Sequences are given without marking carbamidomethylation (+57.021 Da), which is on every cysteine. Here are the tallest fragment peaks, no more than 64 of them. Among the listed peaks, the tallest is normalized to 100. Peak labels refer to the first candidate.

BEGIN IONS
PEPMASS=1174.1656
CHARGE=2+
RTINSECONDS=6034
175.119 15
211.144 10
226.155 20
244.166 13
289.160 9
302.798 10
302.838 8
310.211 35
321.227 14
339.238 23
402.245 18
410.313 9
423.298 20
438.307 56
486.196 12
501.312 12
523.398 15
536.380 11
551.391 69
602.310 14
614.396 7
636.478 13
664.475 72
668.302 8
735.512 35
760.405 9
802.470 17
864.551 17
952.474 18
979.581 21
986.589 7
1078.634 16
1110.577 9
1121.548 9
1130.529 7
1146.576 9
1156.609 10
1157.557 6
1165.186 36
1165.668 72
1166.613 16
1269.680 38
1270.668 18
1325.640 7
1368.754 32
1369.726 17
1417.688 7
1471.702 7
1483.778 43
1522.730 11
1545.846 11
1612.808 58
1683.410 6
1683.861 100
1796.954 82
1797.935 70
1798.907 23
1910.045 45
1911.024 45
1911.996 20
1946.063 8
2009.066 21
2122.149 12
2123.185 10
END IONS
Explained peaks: 175.119 -> y1, 289.160 -> y2, 402.245 -> y3, 501.312 -> y4, 614.396 -> y5, 802.470 -> y7, 986.589 -> y9, 1269.680 -> y12, 1368.754 -> y13, 1483.778 -> y14, 1612.808 -> y15, 1683.861 -> y16, 1796.954 -> y17, 1910.045 -> y18, 2009.066 -> y19, 2122.149 -> y20, 226.155 -> b2, 339.238 -> b3, 438.307 -> b4, 551.391 -> b5, 664.475 -> b6, 735.512 -> b7, 864.551 -> b8, 979.581 -> b9, 1078.634 -> b10, 1545.846 -> b15, 1946.063 -> b19, 321.227 -> b3-H2O, 410.313 -> a4, 523.398 -> a5, 636.478 -> a6, 1165.668 -> precursor-NH3^2+, 211.144 -> internal PL, 310.211 -> internal PLV, 423.298 -> internal PLVI, 536.380 -> internal PLVII
Proposed sequence: KPLVIIAEDVD(-h2o)GEALSTLVLNR [65%]; KPLVIIAEDVDGE(-h2o)ALSTLVLNR [25%]
Positional isomers that this scan does not fully resolve.
Observed mass: 2346.317 Da

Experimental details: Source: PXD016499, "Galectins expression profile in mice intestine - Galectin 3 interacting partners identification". Sample organism: Mus musculus. Experimental condition: strain: C57BL/6; material: jejunum enterocytes. Digestion: trypsin. The peptide ions were fragmented by HCD.